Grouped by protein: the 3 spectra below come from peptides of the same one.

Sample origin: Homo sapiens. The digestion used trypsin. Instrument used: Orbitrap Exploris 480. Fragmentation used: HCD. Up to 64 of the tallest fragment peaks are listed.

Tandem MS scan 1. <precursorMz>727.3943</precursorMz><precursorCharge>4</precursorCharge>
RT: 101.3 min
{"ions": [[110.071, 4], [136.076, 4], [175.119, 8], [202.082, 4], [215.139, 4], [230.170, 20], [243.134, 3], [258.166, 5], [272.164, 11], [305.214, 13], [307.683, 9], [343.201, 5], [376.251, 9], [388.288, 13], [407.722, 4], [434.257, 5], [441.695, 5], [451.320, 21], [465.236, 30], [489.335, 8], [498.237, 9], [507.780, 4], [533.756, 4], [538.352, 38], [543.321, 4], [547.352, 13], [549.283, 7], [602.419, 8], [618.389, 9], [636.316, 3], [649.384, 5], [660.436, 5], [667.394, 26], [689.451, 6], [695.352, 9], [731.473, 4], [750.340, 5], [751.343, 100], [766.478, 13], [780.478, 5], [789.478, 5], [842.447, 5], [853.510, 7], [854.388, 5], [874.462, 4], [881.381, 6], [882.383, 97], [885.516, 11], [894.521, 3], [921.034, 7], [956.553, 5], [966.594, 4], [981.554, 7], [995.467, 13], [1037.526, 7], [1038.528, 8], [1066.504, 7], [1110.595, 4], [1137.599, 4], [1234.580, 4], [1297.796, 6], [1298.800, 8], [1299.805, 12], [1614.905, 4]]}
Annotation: y1 451.32; y2 538.35; y3 667.39; y4 780.48; y5 894.52; y6 981.55; y7 1110.60; y11(2+) 885.52; y12(2+) 921.03; y13(2+) 956.55; b1 434.26; b2 549.28; b3 636.32; b4 751.34; b5 882.38; b6 995.47; b7 1066.50; b11(2+) 842.45; y3-H2O 649.38; a5 854.39; internal SN 202.08; internal IE-CO 215.14; internal IE 243.13; internal GGK[TMTpro] 547.35; internal AGGK[TMTpro] 618.39; internal GGK[TMTpro]I 660.44; tag ion 305.21
First choice: [TMTpro]-EDSDMLAAGGK[TMTpro]IESNLESK[TMTpro], probability 99%

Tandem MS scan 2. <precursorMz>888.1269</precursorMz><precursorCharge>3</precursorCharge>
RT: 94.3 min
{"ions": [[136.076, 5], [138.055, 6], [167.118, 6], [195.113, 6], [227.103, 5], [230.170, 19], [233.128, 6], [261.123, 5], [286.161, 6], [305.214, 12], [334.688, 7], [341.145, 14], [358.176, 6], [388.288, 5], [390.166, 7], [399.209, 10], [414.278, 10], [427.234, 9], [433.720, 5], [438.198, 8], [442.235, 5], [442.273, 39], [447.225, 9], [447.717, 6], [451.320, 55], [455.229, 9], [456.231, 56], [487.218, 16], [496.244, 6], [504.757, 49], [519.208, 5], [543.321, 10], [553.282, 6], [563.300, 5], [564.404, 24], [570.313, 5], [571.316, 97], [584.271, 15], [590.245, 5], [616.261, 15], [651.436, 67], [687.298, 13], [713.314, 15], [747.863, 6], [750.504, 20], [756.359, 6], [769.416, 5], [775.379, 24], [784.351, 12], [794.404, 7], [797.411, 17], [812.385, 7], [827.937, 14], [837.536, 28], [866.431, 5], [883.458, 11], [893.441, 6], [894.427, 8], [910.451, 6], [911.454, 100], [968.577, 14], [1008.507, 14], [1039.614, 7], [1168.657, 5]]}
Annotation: y1 451.32; y2 564.40; y3 651.44; y4 750.50; y5 837.54; y6 968.58; y7 1039.61; y8 1168.66; y12(2+) 827.94; b1 442.27; b2 571.32; b2(2+) 286.16; b3(2+) 334.69; b4 797.41; b4(2+) 399.21; b5 911.45; b5(2+) 456.23; b6 1008.51; b6(2+) 504.76; b7(2+) 553.28; b10(2+) 747.86; b11(2+) 812.39; b5-H2O 893.44; b5-NH3 894.43; b5-H2O(2+) 447.23; b5-NH3(2+) 447.72; b6-NH3(2+) 496.24; a1 414.28; a2 543.32; a4 769.42; a5 883.46; internal PP-CO 167.12; internal PP 195.11; internal EP 227.10; internal PY-CO 233.13; internal PY 261.12; internal PEN 341.15; internal PPY 358.18; internal PYE 390.17; internal PENP 438.20; internal PPPY 455.23; internal PPYE 487.22; internal PYEE 519.21; internal PPPYE 584.27; internal PYEEA 590.25; internal PPYEE 616.26; internal PPYEEA 687.30; internal PPPYEE 713.31; immonium Y 136.08; tag ion 305.21
First choice: [TMTpro]-HEPENPPPYEEAMSVSLK[TMTpro], probability 99%

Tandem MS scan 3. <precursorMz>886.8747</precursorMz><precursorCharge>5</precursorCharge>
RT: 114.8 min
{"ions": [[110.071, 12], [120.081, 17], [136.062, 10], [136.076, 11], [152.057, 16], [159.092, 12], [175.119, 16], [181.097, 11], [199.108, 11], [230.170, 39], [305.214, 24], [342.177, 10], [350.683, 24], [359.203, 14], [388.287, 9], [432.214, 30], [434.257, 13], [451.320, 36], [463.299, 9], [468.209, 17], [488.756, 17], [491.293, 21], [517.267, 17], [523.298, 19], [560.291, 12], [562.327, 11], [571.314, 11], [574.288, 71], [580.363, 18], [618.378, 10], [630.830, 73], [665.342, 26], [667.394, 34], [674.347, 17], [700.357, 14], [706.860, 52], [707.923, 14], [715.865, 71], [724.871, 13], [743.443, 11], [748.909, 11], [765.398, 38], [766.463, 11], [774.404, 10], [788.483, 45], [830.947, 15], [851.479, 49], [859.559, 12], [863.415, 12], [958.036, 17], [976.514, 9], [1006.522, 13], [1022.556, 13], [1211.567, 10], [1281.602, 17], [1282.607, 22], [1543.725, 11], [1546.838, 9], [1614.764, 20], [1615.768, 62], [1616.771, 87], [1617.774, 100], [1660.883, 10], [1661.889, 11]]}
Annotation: y1 451.32; y2 580.36; y3 667.39; y4 766.46; y7(2+) 707.92; y8(2+) 743.44; y10(2+) 851.48; y12(2+) 958.04; y13(2+) 1022.56; b1 434.26; b2 571.31; b3 700.36; b3(2+) 350.68; b4 863.42; b4(2+) 432.21; b5 976.51; b5(2+) 488.76; b6(2+) 517.27; b7(2+) 574.29; b8(2+) 630.83; b9(2+) 674.35; b10(2+) 724.87; b11(2+) 774.40; b12 1660.88; b12(2+) 830.95; b9-H2O(2+) 665.34; b10-H2O(2+) 715.87; b11-H2O(2+) 765.40; internal PT-H2O 181.10; internal PT 199.11; immonium H 110.07; immonium Y 136.08; tag ion 305.21; b12+i 1661.89
First choice: [TMTpro]-EHEYLGNLSTVLPTEGTLQENVSEASK[TMTpro]EVSEK[TMTpro], probability 99%

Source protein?
Reticulon-4 (RTN4, Q9NQC3).

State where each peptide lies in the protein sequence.
EHEYLGNLSTVLPTEGTLQENVSEASKEVSEK (248-279), EDSDMLAAGGKIESNLESK (401-419), HEPENPPPYEEAMSVSLK (651-668).

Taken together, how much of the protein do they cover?
That is 69 of 1192 residues, so 6%.